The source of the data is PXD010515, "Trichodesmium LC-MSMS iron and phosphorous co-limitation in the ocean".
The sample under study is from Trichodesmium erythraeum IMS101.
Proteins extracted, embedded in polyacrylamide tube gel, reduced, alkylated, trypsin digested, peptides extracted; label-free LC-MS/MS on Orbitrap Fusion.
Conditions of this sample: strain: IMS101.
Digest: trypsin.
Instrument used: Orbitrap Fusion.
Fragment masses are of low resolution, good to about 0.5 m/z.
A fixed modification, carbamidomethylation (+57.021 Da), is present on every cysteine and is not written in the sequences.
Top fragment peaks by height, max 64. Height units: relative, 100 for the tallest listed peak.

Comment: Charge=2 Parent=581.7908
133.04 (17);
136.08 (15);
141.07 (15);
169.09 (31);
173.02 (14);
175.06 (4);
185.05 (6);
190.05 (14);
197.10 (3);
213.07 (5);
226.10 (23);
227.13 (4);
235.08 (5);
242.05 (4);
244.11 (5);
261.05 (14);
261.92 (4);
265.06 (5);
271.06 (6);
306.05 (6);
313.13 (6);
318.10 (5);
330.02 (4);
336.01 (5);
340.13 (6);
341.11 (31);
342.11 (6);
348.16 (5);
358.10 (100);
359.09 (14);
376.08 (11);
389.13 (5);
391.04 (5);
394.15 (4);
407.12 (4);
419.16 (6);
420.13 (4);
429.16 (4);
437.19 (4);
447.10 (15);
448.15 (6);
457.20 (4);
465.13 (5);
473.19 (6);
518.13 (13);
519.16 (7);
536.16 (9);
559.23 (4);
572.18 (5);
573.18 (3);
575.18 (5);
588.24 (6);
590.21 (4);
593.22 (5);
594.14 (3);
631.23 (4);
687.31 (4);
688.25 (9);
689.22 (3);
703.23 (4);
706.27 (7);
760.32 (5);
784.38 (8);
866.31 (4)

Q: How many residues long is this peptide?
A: Length: 12 residues.

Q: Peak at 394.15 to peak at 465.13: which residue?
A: Spacing 70.98 -> alanine (A), residue mass 71.04.

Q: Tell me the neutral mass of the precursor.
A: 1161.567 Da, obtained as 2 × (m/z − 1.00728).

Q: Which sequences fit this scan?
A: ETYAALGVPAGN (high)

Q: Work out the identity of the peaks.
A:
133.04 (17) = y(1);
136.08 (15) = imm(Y);
141.07 (15) = unknown;
169.09 (31) = unknown;
173.02 (14) = y(2)-NH3;
175.06 (4) = unknown;
185.05 (6) = unknown;
190.05 (14) = y(2);
197.10 (3) = unknown;
213.07 (5) = b(2)-H2O;
226.10 (23) = unknown;
227.13 (4) = unknown;
235.08 (5) = unknown;
242.05 (4) = unknown;
244.11 (5) = y(3)-NH3;
261.05 (14) = y(3);
261.92 (4) = unknown;
265.06 (5) = unknown;
271.06 (6) = unknown;
306.05 (6) = unknown;
313.13 (6) = unknown;
318.10 (5) = unknown;
330.02 (4) = unknown;
336.01 (5) = unknown;
340.13 (6) = y(4)-H2O;
341.11 (31) = y(4)-NH3;
342.11 (6) = unknown;
348.16 (5) = unknown;
358.10 (100) = y(4);
359.09 (14) = y(4) M+1;
376.08 (11) = b(3)-H2O;
389.13 (5) = unknown;
391.04 (5) = unknown;
394.15 (4) = b(3);
407.12 (4) = unknown;
419.16 (6) = unknown;
420.13 (4) = unknown;
429.16 (4) = unknown;
437.19 (4) = a(4);
447.10 (15) = b(4)-H2O;
448.15 (6) = unknown;
457.20 (4) = y(5);
465.13 (5) = b(4);
473.19 (6) = unknown;
518.13 (13) = b(5)-H2O;
519.16 (7) = unknown;
536.16 (9) = b(5);
559.23 (4) = unknown;
572.18 (5) = unknown;
573.18 (3) = unknown;
575.18 (5) = unknown;
588.24 (6) = unknown;
590.21 (4) = unknown;
593.22 (5) = unknown;
594.14 (3) = unknown;
631.23 (4) = b(6)-H2O;
687.31 (4) = unknown;
688.25 (9) = b(7)-H2O;
689.22 (3) = b(7)-H2O M+1;
703.23 (4) = unknown;
706.27 (7) = b(7);
760.32 (5) = unknown;
784.38 (8) = unknown;
866.31 (4) = unknown

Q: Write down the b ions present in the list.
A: b3, b4, b5 and b7.

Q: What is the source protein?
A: Phycobilisome protein (Tery_0984, Q117G0), residues 115 to 126.